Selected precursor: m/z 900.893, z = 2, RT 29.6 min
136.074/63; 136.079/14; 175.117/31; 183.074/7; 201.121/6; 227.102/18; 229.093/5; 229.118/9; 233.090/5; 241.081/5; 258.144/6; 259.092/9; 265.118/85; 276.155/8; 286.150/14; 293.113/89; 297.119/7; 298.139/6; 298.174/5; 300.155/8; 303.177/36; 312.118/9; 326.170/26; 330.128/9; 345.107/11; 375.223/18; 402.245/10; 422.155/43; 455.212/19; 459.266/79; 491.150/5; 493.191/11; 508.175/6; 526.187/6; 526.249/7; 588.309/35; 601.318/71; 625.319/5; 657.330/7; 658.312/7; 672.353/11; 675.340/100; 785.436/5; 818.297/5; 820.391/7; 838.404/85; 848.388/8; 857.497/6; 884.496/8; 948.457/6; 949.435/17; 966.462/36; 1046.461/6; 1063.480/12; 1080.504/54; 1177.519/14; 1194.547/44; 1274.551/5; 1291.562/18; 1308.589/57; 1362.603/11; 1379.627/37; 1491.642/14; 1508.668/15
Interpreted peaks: 175.117: y1, 303.177: y2, 402.245: y3, 459.266: y4, 588.309: y5, 675.340: y6, 838.404: y7, 966.462: y8, 1080.504: y9, 1194.547: y10, 1308.589: y11, 1379.627: y12, 1508.668: y13, 293.113: b2, 422.155: b3, 493.191: b4, 286.150: y2-NH3, 657.330: y6-H2O, 658.312: y6-NH3, 820.391: y7-H2O, 948.457: y8-H2O, 949.435: y8-NH3, 1063.480: y9-NH3, 1177.519: y10-NH3, 1291.562: y11-NH3, 1362.603: y12-NH3, 1491.642: y13-NH3, 818.297: b7-NH3, 265.118: a2, 229.093: int. NN, 241.081: int. EE-H2O, 259.092: int. EE, 312.118: int. EEA-H2O, 330.128: int. EEA, 136.074: immonium Y
Best hit: YEEANNNQYSEGVQR (prob. 99%)
Modified residues: none; Chemical formula: C74H109N23O30; Calculated mass: 1799.7711 Da; Bond coverage: 13 of 14; Organism: Homo sapiens; Precursor neutral mass: 1799.771 Da; Order taken from the database: Y1-E2

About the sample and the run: The sample comes from Homo sapiens. Conditions of this sample: clinical group: histologically normal; time: adult; material: B cells; extract: basic reversed-phase peptide fractionation; method: basic reversed-phase fractionation, LTQ Orbitrap Elite; fraction: 11. Protein digestion was performed with trypsin. Fragment ions were generated by HCD.